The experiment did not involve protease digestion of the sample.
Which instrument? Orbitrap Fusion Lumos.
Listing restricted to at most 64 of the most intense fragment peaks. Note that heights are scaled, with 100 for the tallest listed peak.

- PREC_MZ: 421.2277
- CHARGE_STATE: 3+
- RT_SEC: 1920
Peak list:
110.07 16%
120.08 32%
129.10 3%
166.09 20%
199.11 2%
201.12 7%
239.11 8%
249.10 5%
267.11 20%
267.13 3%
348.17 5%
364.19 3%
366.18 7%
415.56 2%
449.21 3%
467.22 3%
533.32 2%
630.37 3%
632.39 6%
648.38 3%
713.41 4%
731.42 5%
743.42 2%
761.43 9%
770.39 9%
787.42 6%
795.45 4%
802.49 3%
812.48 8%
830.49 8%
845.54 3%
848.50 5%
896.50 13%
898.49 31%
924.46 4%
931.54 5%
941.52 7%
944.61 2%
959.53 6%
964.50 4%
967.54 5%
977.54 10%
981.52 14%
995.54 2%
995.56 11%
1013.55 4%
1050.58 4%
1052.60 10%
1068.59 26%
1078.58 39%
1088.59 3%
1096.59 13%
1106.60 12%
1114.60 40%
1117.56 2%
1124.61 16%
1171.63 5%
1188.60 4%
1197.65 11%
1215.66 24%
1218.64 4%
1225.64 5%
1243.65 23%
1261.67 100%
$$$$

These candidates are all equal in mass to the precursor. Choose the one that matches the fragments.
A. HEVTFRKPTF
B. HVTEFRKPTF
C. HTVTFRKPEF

Final answer: A, HEVTFRKPTF. Matched b and y fragment ions: 15 for A, 11 for B and 5 for C.

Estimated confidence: 99%
Identified fragments:
110.07  Imm-H
120.08  Imm-F
166.09  y(1)
199.11  int(PT)
201.12  int(VT)
239.11  a(2)
249.10  b(2)-H2O
267.11  b(2)
267.13  y(2)
348.17  b(3)-H2O
364.19  y(3)
366.18  b(3)
449.21  b(4)-H2O
467.22  b(4)
533.32  int(TFRK)
630.37  y(5)-H2O
648.38  y(5)
770.39  b(6)
795.45  y(6)
896.50  y(7)
898.49  b(7)
967.54  a(8)
977.54  b(8)-H2O
995.54  b(8)
995.56  y(8)
1068.59  a(9)
1078.58  b(9)-H2O
1096.59  b(9)
1106.60  y(9)-H2O
1124.61  y(9)
1261.67  prec